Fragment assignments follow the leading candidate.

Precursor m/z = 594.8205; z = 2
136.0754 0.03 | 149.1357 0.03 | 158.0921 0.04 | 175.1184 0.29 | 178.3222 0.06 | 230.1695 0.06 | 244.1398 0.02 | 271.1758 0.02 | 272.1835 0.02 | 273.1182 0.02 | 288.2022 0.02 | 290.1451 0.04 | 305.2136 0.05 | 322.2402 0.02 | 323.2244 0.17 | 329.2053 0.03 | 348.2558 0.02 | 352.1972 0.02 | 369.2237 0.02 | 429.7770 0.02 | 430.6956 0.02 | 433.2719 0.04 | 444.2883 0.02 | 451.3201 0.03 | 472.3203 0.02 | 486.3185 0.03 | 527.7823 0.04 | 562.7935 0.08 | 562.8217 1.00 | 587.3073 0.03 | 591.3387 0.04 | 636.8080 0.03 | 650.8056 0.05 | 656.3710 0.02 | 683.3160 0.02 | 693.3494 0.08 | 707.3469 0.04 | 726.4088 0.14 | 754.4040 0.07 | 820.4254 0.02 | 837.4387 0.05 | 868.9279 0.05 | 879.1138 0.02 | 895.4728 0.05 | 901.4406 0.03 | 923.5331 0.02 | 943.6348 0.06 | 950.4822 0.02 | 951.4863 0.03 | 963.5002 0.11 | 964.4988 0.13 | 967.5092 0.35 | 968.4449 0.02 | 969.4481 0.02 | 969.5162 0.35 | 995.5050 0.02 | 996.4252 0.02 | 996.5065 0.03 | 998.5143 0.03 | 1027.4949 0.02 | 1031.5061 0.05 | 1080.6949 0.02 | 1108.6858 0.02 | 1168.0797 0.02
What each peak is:
mz,ion
562.8217,precursor-CH4SO^2
175.1184,y1
726.4088,a4
754.4040,b4
305.2136,whole tag
837.4387,b5-CH4SO
591.3387,b3
433.2719,b1
158.0921,y1-NH3
136.0754,Y immonium
996.5065,b6-H2O
901.4406,b5
288.2022,y2
271.1758,y2-NH3
Call: (tmtpro)-QTGYM(ox)LR [leaning, 70%] or none of these [doubtful, 30%]
Measured neutral mass: 1187.626 Da

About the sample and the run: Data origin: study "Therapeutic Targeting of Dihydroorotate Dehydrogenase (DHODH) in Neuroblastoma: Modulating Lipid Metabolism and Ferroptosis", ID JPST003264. Species of origin: Homo sapiens. The study tests whether the multi-kinase inhibitor Regorafenib acts through DHODH inhibition in neuroblastoma. Proteomes of SK-N-BE(2)C cells treated with Regorafenib or DMSO were compared with DHODH shRNA knockdown and LacZ control cells, three biological replicates each. All samples were multiplexed in one TMTpro 18-plex set and fractionated. Conditions of this sample: strain: SK-N-BE(2)C; material: cells; medium: DMEM with 10% fetal bovine serum; mixed conditions: Regorafenib vs DMSO vehicle, DHODH shRNA knockdown vs LacZ control; fraction: fraction 7. Digestion: trypsin. MS2 spectra: HCD, acquired on Orbitrap Fusion Lumos.